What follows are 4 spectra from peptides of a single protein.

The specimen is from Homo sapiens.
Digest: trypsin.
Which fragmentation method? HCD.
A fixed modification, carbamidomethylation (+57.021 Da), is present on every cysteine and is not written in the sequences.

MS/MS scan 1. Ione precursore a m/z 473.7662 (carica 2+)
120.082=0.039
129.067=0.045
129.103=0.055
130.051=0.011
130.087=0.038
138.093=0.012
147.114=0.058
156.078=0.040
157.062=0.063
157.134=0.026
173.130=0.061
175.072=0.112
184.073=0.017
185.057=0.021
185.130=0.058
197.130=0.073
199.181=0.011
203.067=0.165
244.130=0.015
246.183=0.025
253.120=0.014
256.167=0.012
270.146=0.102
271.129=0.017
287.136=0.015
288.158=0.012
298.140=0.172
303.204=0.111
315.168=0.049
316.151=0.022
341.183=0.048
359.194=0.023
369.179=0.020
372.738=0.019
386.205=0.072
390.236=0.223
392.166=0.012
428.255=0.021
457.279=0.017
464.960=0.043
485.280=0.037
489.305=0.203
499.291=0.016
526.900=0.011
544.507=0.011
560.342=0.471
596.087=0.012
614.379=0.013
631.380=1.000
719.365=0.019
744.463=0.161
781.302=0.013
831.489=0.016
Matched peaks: {"147.114": "y1+", "246.183": "y2+", "303.204": "y3+", "390.236": "y4+", "489.305": "y5+", "560.342": "y6+", "631.380": "y7+", "744.463": "y8+", "372.738": "y8++", "831.489": "y9+", "203.067": "b2+", "316.151": "b3+", "129.103": "y1-H2O+", "130.087": "y1-NH3+", "185.057": "b2-H2O+", "298.140": "b3-H2O+", "369.179": "b4-H2O+", "175.072": "a2+", "288.158": "a3+", "157.134": "int(IA-CO)", "185.130": "int(IA)", "244.130": "int(VSG)", "256.167": "int(IAA)", "315.168": "int(AVSG)"}
Putative IDs: {"DSIAAVSGVK": "almost certain"}

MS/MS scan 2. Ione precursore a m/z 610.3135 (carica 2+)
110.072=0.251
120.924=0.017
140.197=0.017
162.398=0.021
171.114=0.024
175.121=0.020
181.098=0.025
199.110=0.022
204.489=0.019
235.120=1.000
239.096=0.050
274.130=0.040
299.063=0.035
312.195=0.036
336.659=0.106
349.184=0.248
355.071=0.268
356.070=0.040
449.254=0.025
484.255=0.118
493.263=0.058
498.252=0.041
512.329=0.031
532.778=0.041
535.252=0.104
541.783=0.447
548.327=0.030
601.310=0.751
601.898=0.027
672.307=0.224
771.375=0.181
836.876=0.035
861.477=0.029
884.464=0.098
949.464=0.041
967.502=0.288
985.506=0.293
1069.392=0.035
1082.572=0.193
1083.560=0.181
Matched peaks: {"175.121": "y1+", "349.184": "y3+", "535.252": "y5+", "672.307": "y6+", "336.659": "y6++", "771.375": "y7+", "884.464": "y8+", "985.506": "y9+", "493.263": "y9++", "1082.572": "y10+", "541.783": "y10++", "235.120": "b2+", "449.254": "b4+", "548.327": "b5+", "967.502": "y9-H2O+", "484.255": "y9-H2O++", "532.778": "y10-H2O++", "601.310": "p-H2O++", "171.114": "int(PT-CO)", "181.098": "int(PT-H2O)", "199.110": "int(PT)", "312.195": "int(PTL)", "110.072": "immonium H"}
Putative IDs: {"HPTLVHADSSR": "almost certain"}

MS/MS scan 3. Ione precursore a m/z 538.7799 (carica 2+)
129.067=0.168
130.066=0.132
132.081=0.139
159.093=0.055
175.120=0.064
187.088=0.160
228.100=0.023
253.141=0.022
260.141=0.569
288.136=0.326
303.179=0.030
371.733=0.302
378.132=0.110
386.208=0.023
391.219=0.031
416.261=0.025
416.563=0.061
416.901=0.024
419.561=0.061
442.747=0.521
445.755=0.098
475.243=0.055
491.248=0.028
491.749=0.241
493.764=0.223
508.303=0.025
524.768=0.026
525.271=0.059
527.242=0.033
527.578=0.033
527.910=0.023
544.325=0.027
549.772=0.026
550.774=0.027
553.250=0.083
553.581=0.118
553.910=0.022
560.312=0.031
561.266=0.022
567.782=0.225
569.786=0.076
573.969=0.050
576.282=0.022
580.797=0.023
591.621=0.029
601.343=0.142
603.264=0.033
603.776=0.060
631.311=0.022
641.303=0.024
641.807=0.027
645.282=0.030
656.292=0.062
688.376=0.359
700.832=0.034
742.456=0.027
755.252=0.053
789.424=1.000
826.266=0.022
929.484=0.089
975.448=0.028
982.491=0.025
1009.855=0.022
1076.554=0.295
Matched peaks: {"175.120": "y1+", "303.179": "y2+", "416.261": "y3+", "544.325": "y4+", "601.343": "y5+", "688.376": "y6+", "789.424": "y7+", "288.136": "b2+", "386.208": "y7-H2O++", "260.141": "a2+", "1076.554": "p+", "159.093": "immonium W"}
Putative IDs: {"TWTSGQLQR": "almost certain"}

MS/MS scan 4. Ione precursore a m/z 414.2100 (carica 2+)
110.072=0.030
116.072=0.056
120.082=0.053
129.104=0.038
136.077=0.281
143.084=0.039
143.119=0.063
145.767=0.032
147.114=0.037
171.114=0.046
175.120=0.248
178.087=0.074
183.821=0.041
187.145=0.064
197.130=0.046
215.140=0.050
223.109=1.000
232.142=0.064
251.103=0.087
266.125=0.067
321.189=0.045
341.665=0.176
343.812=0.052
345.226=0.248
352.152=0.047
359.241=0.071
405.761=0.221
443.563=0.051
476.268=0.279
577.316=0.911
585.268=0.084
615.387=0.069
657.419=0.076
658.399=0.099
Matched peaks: {"175.120": "y1+", "232.142": "y2+", "345.226": "y3+", "476.268": "y4+", "577.316": "y5+", "251.103": "b2+", "352.152": "b3+", "223.109": "a2+", "143.119": "int(LG-CO)", "171.114": "int(LG)", "136.077": "immonium Y"}
Putative IDs: {"SYTMLGR": "almost certain"}

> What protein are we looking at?
Kinesin-like protein KIF25 (KIF25, Q9UIL4).

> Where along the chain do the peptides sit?
TWTSGQLQR (2-10), SYTMLGR (72-78), DSIAAVSGVK (137-146), HPTLVHADSSR (187-197).

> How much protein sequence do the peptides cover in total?
37 out of 384 residues (10%).